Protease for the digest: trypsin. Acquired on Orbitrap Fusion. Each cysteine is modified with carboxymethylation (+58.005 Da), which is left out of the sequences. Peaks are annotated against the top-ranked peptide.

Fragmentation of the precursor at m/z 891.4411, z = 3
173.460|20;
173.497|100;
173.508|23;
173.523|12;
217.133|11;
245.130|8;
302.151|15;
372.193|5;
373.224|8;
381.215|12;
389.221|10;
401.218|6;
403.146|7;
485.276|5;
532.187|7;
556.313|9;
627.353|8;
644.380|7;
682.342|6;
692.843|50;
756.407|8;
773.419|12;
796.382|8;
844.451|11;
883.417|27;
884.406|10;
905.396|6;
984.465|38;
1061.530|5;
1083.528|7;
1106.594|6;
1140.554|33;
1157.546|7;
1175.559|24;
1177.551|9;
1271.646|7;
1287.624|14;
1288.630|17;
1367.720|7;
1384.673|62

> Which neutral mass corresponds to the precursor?
Neutral mass = 3 × (m/z − 1.00728) = 2671.301 Da.

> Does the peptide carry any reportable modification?
None.

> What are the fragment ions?
217.133 → internal PF-CO
245.130 → internal PF
302.151 → internal PFG
372.193 → b3-NH3
381.215 → y3
389.221 → b3
401.218 → internal PFGV
403.146 → internal ATDD
485.276 → b4-NH3
556.313 → b5-NH3
627.353 → b6-NH3
644.380 → b6
682.342 → y6
692.843 → y13++
773.419 → b7
796.382 → y7
844.451 → b8
883.417 → y8
984.465 → y9
1083.528 → y10
1140.554 → y11
1157.546 → b11-H2O
1175.559 → b11
1287.624 → y12
1288.630 → b12
1384.673 → y13

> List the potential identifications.
QFLLAAEATDDIPFGVTSNSDVFSK (prob. 99%)